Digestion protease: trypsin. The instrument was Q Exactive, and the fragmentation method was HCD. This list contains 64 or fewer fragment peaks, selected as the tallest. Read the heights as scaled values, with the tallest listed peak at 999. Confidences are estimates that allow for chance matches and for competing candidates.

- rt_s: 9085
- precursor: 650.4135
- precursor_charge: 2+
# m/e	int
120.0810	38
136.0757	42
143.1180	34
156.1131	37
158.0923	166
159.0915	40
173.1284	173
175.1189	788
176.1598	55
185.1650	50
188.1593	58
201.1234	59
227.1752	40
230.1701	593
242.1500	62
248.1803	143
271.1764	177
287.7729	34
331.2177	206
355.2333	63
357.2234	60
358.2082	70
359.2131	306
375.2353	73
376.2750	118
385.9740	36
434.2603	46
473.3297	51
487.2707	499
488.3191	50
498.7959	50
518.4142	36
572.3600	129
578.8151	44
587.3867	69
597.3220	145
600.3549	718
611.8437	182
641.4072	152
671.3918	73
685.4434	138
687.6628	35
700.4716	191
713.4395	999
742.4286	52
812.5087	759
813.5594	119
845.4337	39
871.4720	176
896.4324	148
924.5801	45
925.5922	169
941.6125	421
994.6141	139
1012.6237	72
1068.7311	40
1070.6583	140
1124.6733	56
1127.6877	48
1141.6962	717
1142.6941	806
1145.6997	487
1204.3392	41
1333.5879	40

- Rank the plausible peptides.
  - (+229.16)-EQLLVLSLR (0.99)

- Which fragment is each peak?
  713.4395 b4 | 175.1189 y1 | 812.5087 b5 | 600.3549 b3 | 230.1701 whole tag | 487.2707 b2 | 941.6125 y8 | 359.2131 b1 | 331.2177 a1 | 700.4716 y6 | 271.1764 y2-17 | 173.1284 int(LS-28) | 925.5922 b6 | 158.0923 y1-17 | 641.4072 precursor-18^2 | 994.6141 b7-18 | 685.4434 a4 | 572.3600 a3 | 813.5594 y7 | 375.2353 y3 | 1012.6237 b7 | 358.2082 y3-17 | 587.3867 y5 | 355.2333 int(QLL) | 242.1500 int(QL) | 357.2234 y3-18 | 201.1234 int(LS) | 488.3191 y4 | 924.5801 y8-17 | 227.1752 int(LL)

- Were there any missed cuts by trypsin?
  Zero missed sites.

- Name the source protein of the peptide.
  Inositol polyphosphate 4-phosphatase type II (INPP4B, O15327), residues 160 to 168.

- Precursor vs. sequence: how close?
  The error is 0.0 ppm relative to the theoretical m/z of 650.4135.

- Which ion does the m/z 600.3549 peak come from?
  The ion b3 gives the peak at m/z 600.3549; it corresponds to the first 3 residues (EQL), charge 1+.